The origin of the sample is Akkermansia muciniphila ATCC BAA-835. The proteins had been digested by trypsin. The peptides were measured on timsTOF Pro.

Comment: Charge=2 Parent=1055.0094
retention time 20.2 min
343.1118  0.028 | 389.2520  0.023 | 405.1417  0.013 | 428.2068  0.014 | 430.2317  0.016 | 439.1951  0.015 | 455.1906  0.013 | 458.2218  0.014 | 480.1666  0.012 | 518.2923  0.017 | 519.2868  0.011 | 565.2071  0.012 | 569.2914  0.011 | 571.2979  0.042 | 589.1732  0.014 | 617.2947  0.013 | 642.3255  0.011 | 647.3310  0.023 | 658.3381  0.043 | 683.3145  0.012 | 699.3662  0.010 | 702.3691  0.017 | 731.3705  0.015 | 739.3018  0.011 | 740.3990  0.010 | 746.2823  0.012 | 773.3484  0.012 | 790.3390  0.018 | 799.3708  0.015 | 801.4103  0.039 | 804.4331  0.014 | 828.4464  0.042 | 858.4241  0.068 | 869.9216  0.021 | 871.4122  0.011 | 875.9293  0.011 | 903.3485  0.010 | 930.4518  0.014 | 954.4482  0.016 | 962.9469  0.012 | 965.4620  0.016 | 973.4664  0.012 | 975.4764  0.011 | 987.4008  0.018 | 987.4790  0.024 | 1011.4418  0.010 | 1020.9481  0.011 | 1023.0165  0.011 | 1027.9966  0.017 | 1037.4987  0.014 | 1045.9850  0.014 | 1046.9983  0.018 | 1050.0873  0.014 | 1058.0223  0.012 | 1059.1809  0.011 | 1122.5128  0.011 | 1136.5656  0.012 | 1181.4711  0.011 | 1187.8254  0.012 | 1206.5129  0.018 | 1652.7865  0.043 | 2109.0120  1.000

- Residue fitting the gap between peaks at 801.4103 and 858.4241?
  The two peaks differ by 57.0138; this matches glycine (G), residue mass 57.0215.

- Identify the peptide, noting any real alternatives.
  ALGESLSAVM[Oxidation]FEGPGEELTR, probability 0.99

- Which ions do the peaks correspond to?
  389.2520: y3, 458.2218: b5, 518.2923: y4, 571.2979: b6, 647.3310: y5, 658.3381: b7, 801.4103: y7, 828.4464: b9, 858.4241: y8, 869.9216: y16++, 954.4482: y18-NH3++, 962.9469: y18++, 975.4764: b10, 987.4790: y9, 2109.0120: precursor